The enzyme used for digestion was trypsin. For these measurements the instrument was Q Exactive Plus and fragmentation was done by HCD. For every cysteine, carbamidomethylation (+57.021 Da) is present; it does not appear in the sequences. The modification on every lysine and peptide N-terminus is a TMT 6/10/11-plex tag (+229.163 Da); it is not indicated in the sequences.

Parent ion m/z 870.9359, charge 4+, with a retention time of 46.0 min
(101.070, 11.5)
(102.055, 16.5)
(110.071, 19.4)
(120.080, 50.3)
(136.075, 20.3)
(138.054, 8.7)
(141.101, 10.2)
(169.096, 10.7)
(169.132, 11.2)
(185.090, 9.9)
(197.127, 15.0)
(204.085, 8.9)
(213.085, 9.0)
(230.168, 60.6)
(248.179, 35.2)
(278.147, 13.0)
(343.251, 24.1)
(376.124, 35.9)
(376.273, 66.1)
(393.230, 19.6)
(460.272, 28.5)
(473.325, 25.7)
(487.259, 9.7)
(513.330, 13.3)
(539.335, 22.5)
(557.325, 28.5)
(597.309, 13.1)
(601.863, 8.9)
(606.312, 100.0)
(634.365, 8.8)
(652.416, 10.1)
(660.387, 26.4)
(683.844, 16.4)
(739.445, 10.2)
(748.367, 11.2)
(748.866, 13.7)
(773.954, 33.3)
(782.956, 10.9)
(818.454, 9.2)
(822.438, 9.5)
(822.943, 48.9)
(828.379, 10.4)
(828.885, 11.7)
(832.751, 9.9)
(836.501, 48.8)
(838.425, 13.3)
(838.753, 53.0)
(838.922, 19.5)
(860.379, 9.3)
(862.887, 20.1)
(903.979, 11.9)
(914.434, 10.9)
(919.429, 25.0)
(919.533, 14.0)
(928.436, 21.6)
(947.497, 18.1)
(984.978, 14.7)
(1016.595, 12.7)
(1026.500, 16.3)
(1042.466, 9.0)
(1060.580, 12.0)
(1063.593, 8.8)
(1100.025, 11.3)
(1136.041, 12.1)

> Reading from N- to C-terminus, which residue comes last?
Lysine (K).

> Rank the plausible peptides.
YPGLPHTQNEECSLLTEAPPT[+79.9663]PSLYK, 0.99

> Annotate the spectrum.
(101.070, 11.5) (immonium Q)
(102.055, 16.5) (immonium E)
(110.071, 19.4) (immonium H)
(120.080, 50.3) (?)
(136.075, 20.3) (immonium Y)
(138.054, 8.7) (?)
(141.101, 10.2) (internal AP-CO)
(169.096, 10.7) (internal AP)
(169.132, 11.2) (?)
(185.090, 9.9) (internal PS)
(197.127, 15.0) (?)
(204.085, 8.9) (?)
(213.085, 9.0) (?)
(230.168, 60.6) (intact tag)
(248.179, 35.2) (?)
(278.147, 13.0) (?)
(343.251, 24.1) (?)
(376.124, 35.9) (internal PPT[+79.9663])
(376.273, 66.1) (y1)
(393.230, 19.6) (b1)
(460.272, 28.5) (y6-H3PO4²⁺)
(473.325, 25.7) (?)
(487.259, 9.7) (?)
(513.330, 13.3) (?)
(539.335, 22.5) (y2)
(557.325, 28.5) (y8-H3PO4²⁺)
(597.309, 13.1) (y8-H2O²⁺)
(601.863, 8.9) (?)
(606.312, 100.0) (y8²⁺)
(634.365, 8.8) (?)
(652.416, 10.1) (y3)
(660.387, 26.4) (b4)
(683.844, 16.4) (b10²⁺)
(739.445, 10.2) (y4)
(748.367, 11.2) (b11²⁺)
(748.866, 13.7) (b11²⁺+i)
(773.954, 33.3) (?)
(782.956, 10.9) (?)
(818.454, 9.2) (?)
(822.438, 9.5) (?)
(822.943, 48.9) (?)
(828.379, 10.4) (b12²⁺)
(828.885, 11.7) (b12²⁺+i)
(832.751, 9.9) (?)
(836.501, 48.8) (y5)
(838.425, 13.3) (?)
(838.753, 53.0) (?)
(838.922, 19.5) (?)
(860.379, 9.3) (?)
(862.887, 20.1) (b13-H2O²⁺)
(903.979, 11.9) (?)
(914.434, 10.9) (?)
(919.429, 25.0) (b14-H2O²⁺)
(919.533, 14.0) (y6-H3PO4)
(928.436, 21.6) (b14²⁺)
(947.497, 18.1) (?)
(984.978, 14.7) (b15²⁺)
(1016.595, 12.7) (y7-H3PO4)
(1026.500, 16.3) (b16-H2O²⁺)
(1042.466, 9.0) (?)
(1060.580, 12.0) (?)
(1063.593, 8.8) (?)
(1100.025, 11.3) (b17²⁺)
(1136.041, 12.1) (?)